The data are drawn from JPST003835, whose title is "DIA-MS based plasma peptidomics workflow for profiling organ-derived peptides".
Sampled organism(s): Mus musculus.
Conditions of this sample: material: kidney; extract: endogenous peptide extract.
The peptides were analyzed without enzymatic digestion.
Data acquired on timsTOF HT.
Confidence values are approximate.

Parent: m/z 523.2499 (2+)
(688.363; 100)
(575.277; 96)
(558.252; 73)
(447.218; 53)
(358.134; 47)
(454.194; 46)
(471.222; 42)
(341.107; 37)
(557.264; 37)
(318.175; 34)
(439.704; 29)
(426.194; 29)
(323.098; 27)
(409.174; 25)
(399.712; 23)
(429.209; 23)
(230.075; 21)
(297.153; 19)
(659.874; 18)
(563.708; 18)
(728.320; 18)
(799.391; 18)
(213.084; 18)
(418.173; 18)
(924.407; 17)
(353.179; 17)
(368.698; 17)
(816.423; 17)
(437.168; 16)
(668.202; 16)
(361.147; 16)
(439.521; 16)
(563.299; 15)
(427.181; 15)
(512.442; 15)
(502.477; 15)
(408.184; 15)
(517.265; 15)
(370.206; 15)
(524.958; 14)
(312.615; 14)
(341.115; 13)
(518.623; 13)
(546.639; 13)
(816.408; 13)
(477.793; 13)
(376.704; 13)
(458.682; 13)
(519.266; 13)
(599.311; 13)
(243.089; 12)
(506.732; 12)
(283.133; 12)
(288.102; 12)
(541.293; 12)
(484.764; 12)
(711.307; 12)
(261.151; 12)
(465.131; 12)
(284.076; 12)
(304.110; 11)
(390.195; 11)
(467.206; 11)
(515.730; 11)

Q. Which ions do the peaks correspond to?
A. 261.151 y2 +KN | 318.175 y3 +G | 447.218 y4 +E | 575.277 y5 +Q | 688.363 y6 +L | 816.423 y7 +Q | 230.075 b2 +DN | 358.134 b3 +Q | 471.222 b4 +L | 728.320 b6 +QE | 429.209 y4-18 | 557.264 y5-18 | 558.252 y5-17 | 799.391 y7-17 | 399.712 y7-18^2 | 341.107 b3-17 | 454.194 b4-17 | 711.307 b6-17 | 370.206 int(QLQ)

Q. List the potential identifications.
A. {"DNQLQEGKN": "very high"}

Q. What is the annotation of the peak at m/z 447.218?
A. That's y4 at m/z 447.218, in other words the last 4 residues (EGKN), charge 1+.

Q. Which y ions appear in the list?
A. y2, y3, y4, y5, y6 and y7.